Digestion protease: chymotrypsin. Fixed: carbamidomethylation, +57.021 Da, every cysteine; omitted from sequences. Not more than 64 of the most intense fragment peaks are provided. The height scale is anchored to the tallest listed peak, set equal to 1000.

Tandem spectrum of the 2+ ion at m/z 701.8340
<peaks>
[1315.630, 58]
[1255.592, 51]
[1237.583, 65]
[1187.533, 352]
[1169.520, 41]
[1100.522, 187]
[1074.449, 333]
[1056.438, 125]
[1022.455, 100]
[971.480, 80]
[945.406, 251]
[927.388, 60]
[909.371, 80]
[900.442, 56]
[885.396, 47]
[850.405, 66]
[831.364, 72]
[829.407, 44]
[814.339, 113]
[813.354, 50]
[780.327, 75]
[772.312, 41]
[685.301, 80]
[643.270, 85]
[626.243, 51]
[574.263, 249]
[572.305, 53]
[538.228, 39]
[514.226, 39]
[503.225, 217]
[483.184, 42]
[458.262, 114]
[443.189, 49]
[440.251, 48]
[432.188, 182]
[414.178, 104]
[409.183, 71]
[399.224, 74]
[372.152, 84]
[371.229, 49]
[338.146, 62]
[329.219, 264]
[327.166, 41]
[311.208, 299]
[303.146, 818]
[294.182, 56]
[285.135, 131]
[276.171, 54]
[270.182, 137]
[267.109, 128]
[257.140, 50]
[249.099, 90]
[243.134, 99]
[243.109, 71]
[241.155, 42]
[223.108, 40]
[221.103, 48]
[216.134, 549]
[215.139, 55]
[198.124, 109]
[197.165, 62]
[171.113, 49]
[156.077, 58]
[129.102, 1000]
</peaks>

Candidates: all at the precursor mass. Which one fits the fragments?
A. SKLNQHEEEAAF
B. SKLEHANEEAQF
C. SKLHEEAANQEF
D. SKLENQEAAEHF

SKLENQEAAEHF, labeled D.

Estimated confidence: confident
Annotated peaks: 303.146 [y_2 +HF] | 432.188 [y_3 +E] | 503.225 [y_4 +A] | 574.263 [y_5 +A] | 831.364 [y_7 +QE] | 945.406 [y_8 +N] | 1074.449 [y_9 +E] | 1187.533 [y_10 +L] | 1315.630 [y_11 +K] | 216.134 [b_2 +SK] | 329.219 [b_3 +L] | 458.262 [b_4 +E] | 572.305 [b_5 +N] | 829.407 [b_7 +QE] | 900.442 [b_8 +A] | 971.480 [b_9 +A] | 1100.522 [b_10 +E] | 1237.583 [b_11 +H] | 285.135 [y_2-H2O] | 414.178 [y_3-H2O] | 685.301 [y_6-H2O] | 813.354 [y_7-H2O] | 814.339 [y_7-NH3] | 927.388 [y_8-H2O] | 1056.438 [y_9-H2O] | 1169.520 [y_10-H2O] | 198.124 [b_2-H2O] | 311.208 [b_3-H2O] | 440.251 [b_4-H2O] | 215.139 [internal-LE-CO] | 243.109 [internal-NQ] | 243.134 [internal-LE] | 249.099 [internal-EH-H2O] | 267.109 [internal-EH] | 338.146 [internal-AEH] | 371.229 [internal-KLE] | 372.152 [internal-ENQ] | 409.183 [internal-AAEH] | 443.189 [internal-NQEA]